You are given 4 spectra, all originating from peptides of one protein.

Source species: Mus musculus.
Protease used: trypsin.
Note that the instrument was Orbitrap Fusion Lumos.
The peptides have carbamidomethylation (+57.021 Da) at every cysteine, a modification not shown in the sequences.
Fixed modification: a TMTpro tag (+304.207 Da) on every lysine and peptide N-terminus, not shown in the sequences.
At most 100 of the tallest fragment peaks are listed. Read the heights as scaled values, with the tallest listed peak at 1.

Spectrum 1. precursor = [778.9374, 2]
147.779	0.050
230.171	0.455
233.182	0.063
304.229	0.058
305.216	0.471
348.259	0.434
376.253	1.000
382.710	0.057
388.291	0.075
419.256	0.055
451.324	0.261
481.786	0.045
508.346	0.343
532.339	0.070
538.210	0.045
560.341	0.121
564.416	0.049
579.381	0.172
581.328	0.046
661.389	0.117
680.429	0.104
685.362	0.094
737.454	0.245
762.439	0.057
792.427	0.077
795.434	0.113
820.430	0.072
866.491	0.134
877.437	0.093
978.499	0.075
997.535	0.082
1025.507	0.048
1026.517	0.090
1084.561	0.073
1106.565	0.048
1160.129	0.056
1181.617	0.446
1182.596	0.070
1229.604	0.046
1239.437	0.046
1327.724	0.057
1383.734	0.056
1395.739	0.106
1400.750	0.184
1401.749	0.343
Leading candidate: APSMEGTAGK, 0.99
Labelled peaks:
- 305.216: tag ion
- 348.259: a1
- 376.253: b1
- 451.324: y1
- 508.346: y2
- 532.339: a3
- 560.341: b3
- 579.381: y3
- 680.429: y4
- 737.454: y5
- 792.427: a5
- 820.430: b5
- 866.491: y6
- 877.437: b6
- 978.499: b7
- 997.535: y7
- 1084.561: y8
- 1106.565: b9
- 1181.617: y9

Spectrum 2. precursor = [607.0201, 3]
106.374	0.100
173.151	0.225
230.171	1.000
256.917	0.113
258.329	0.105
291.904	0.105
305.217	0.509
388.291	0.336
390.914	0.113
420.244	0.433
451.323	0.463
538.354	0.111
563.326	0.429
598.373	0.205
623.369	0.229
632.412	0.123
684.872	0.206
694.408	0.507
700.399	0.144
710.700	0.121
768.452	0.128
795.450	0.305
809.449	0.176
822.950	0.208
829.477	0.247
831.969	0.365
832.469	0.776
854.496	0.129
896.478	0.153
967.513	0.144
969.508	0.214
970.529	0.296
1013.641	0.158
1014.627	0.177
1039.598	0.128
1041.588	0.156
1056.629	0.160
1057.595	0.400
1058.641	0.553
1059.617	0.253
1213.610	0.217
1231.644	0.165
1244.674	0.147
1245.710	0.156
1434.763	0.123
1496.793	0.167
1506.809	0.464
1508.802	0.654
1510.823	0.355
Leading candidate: DKASDAGDK, 0.99
Labelled peaks:
- 305.217: tag ion
- 420.244: b1
- 451.323: y1
- 563.326: b5^2
- 623.369: y3
- 684.872: b8^2
- 694.408: y4
- 700.399: y8^2
- 809.449: y5
- 896.478: y6
- 967.513: y7

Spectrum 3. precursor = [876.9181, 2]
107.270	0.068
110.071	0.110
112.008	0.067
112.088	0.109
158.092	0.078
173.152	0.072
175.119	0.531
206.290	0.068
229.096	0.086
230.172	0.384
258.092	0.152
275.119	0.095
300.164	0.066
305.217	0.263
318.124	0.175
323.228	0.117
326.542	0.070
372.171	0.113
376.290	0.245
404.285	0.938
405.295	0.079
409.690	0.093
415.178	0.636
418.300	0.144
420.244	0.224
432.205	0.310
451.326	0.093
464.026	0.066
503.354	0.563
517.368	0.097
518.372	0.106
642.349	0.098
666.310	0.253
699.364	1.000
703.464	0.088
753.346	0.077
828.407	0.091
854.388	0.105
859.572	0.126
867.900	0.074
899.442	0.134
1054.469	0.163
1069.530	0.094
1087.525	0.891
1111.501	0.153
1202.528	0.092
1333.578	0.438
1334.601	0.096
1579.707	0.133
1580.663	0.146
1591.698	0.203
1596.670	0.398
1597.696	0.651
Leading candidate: DMDSTAEGPIPCR, 0.99
Labelled peaks:
- 112.088: Imm-R-NH3
- 158.092: y1-NH3
- 175.119: y1
- 258.092: internal-PC
- 305.217: tag ion
- 318.124: y2-NH3
- 415.178: y3-NH3
- 420.244: b1
- 432.205: y3
- 642.349: y5
- 666.310: b3
- 699.364: y6
- 753.346: b4
- 828.407: y7
- 854.388: b5
- 867.900: precursor-H2O^2
- 899.442: y8
- 1054.469: b7
- 1069.530: y10-H2O
- 1087.525: y10
- 1111.501: b8
- 1333.578: y12

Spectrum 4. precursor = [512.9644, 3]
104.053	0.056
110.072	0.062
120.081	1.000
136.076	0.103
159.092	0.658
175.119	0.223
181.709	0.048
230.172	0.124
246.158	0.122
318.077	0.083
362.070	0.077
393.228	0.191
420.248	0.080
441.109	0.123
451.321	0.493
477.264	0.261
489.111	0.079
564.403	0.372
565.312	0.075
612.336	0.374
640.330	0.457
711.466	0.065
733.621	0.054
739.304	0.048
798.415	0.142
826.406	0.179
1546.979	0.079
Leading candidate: DGYWFLK, 0.99
Labelled peaks:
- 120.081: Imm-F
- 136.076: Imm-Y
- 159.092: Imm-W
- 420.248: b1
- 451.321: y1
- 477.264: b2
- 564.403: y2
- 612.336: a3
- 640.330: b3
- 711.466: y3
- 798.415: a4
- 826.406: b4

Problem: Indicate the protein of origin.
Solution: Disks large-associated protein 4 (Dlgap4, B1AZP2).

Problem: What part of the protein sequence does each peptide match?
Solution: APSMEGTAGK (154-163), DMDSTAEGPIPCR (349-361), DGYWFLK (803-809), DKASDAGDK (943-951).

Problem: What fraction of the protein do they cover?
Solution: Residues covered: 39; residues in the protein: 992; coverage: 4%.